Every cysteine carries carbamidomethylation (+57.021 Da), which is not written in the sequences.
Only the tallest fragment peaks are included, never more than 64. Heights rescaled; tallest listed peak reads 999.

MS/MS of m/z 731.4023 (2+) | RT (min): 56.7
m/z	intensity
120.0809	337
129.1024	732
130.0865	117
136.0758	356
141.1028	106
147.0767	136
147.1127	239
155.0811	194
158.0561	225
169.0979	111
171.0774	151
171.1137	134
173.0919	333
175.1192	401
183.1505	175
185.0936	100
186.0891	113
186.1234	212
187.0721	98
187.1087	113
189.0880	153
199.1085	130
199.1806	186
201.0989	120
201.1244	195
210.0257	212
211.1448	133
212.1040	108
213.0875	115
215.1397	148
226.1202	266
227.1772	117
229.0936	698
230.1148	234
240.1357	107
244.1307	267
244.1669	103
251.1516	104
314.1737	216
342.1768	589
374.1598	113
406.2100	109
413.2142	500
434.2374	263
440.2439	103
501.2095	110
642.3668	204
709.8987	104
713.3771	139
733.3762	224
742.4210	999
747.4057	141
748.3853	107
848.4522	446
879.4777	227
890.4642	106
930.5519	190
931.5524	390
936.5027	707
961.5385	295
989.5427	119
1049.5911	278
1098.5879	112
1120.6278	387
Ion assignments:
y1+ +R	175.1192
y8+	742.4210
y9+ +H	879.4777
y9++	440.2439
y10+ +G	936.5027
y11+ +L	1049.5911
y12+ +A	1120.6278
b2+ +[Carbamyl]-GG	158.0561
b3+ +A	229.0936
b4+ +I	342.1768
b5+ +A	413.2142
a3+	201.0989
int. GAT-H2O	212.1040
int. GAT	230.1148
Proposed sequence: [Carbamyl]-GGAIALGHPLGATGAR
Reliability: 85%
Runners-up: anything else (prob. 15%)
Mods: carbamylation on the N-terminus | Intensity explained: 37% | Bond coverage: 8 of 15 | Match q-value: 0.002 | Observed mass: 1460.790 Da | Residues whose order the peaks leave open: G1-G2, P9-A15

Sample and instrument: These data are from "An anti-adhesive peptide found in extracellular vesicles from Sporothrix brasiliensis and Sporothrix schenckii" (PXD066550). Organism: Sporothrix sp. Digestion: trypsin. Instrument: Orbitrap Exploris 480 (fragmentation by HCD).